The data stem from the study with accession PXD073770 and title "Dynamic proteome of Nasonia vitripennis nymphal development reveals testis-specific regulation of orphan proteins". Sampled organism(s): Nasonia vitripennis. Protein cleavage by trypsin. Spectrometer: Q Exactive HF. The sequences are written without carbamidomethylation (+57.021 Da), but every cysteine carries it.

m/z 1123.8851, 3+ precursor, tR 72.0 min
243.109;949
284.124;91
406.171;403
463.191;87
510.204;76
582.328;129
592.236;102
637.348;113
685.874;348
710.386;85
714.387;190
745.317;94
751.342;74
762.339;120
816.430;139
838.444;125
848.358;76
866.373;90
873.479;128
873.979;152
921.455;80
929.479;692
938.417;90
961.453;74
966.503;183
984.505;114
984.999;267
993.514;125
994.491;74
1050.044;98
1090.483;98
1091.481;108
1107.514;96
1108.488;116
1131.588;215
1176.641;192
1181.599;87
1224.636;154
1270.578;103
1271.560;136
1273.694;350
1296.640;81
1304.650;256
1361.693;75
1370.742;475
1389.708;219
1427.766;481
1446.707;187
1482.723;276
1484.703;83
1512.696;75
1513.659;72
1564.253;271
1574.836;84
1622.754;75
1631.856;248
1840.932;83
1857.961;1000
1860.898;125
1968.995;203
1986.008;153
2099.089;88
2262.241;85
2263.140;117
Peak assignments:
1857.961: y17
243.109: b2
929.479: y17^2
1427.766: y13
1370.742: y12
406.171: b3
1273.694: y11
685.874: y12^2
1482.723: y27^2
1564.253: y28^2
984.999: y18-17^2
1304.650: y23^2
1631.856: y15
1389.708: y25^2
1131.588: y20^2
1968.995: y18-17
1176.641: y10
714.387: y13^2
966.503: y8
1224.636: y22^2
1986.008: y18
816.430: y15^2
1271.560: b11
582.328: y5
993.514: y18^2
838.444: y7
762.339: b7
1108.488: b10
984.505: y18-18^2
637.348: y11^2
1091.481: b10-18 isotope
592.236: b5
1090.483: b10-18
1050.044: y19^2
745.317: b7-17
284.124: int. PEG
2099.089: y19
463.191: b4
710.386: y6
1574.836: y14
1840.932: y17-17
510.204: int. CSVY
1512.696: b13
Candidate: NQYGEGICSVYIQPEGFGPPPIQQQGSYKK [90%]
Mods: only the fixed ones; Formula: C151H225N39O47S; Share of listed intensity explained: 83%